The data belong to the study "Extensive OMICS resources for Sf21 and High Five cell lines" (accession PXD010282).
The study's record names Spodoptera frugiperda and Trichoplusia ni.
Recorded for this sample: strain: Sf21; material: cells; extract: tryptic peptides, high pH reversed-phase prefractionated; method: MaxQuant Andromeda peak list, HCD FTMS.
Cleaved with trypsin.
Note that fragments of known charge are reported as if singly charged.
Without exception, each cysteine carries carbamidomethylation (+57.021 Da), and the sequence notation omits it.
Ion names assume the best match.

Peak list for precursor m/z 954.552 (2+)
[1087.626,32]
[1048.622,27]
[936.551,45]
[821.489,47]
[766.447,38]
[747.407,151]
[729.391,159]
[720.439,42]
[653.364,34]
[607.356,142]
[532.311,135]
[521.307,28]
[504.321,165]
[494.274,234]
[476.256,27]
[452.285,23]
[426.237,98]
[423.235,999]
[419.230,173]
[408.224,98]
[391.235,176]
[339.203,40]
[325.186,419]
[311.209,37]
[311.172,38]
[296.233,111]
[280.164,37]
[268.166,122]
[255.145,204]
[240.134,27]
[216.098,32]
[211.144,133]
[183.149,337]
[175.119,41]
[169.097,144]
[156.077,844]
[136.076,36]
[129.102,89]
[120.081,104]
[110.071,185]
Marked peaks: {"y1": 156.077, "y2": 255.145, "y4": 423.235, "y5": 494.274, "y6": 607.356, "y7": 720.439, "y8": 821.489, "y10": 1048.622, "b4": 419.230, "b5": 532.311, "b7": 747.407, "b10": 1087.626, "b7-H2O": 729.391, "a4": 391.235, "a5": 504.321, "internal-AP": 169.097, "internal-PL-CO": 183.149, "internal-PL": 211.144, "internal-NT": 216.098, "internal-APA": 240.134, "internal-PAV": 268.166, "internal-PLN": 325.186, "internal-APAV": 339.203, "internal-PLNT": 426.237, "internal-PLNTLN": 653.364, "immonium H": 110.071}
Call: [Gln->pyro-Glu]-QPLPLNTLNLTILAPAVH 98%
Mods: cyclisation to pyroglutamate on the N-terminus
Formula: C89H146N22O24
Theoretical neutral mass: 1907.0880 Da
Intensity explained: 87%
Species: Spodoptera frugiperda
Measured neutral mass: 1907.089 Da
Residues whose order the peaks leave open: Q1-P4, N6-T7, N9-L10, P15-A16